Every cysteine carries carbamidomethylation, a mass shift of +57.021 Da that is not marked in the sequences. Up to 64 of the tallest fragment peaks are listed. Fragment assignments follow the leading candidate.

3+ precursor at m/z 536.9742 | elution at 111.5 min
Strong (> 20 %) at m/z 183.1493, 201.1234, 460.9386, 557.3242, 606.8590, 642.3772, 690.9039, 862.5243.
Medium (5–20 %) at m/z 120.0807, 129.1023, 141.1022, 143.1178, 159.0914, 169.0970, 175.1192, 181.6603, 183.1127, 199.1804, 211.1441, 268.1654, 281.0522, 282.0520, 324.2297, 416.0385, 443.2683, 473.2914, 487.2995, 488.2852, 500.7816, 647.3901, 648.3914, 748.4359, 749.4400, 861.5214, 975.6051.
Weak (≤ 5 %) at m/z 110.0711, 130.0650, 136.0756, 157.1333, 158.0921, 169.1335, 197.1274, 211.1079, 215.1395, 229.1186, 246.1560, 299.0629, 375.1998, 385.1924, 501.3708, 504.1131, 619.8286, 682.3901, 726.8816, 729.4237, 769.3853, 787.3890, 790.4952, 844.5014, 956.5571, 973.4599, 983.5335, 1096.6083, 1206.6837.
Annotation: 175.1192: y1; 487.2995: y4; 729.4237: y6; 443.2683: y7^2; 500.7816: y8^2; 557.3242: y9^2; 606.8590: y10^2; 642.3772: y11^2; 690.9039: y12^2; 460.9386: y12^3; 229.1186: b2; 158.0921: y1-NH3; 983.5335: y8-NH3; 1096.6083: y9-NH3; 682.3901: y12-NH3^2; 211.1079: b2-H2O; 488.2852: b9-H2O^2; 201.1234: a2; 141.1022: int(PA-CO); 169.0970: int(PA); 169.1335: int(VP-CO); 197.1274: int(VP); 268.1654: int(VPA)
Proposed peptide: EVPAVLDRLEQALR
Certainty: 99%
Mods: none
Bonds covered: 9 of 13
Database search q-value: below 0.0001
Protein match: Beta-hexosaminidase LpqI (lpqI, L7N6B0)
Precursor neutral mass: 1607.901 Da

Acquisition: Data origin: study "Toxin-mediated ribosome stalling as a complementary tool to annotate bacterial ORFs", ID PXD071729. The sample under study is from Mycobacterium tuberculosis H37Rv. The sample was digested using trypsin. Instrument of acquisition: Orbitrap Eclipse.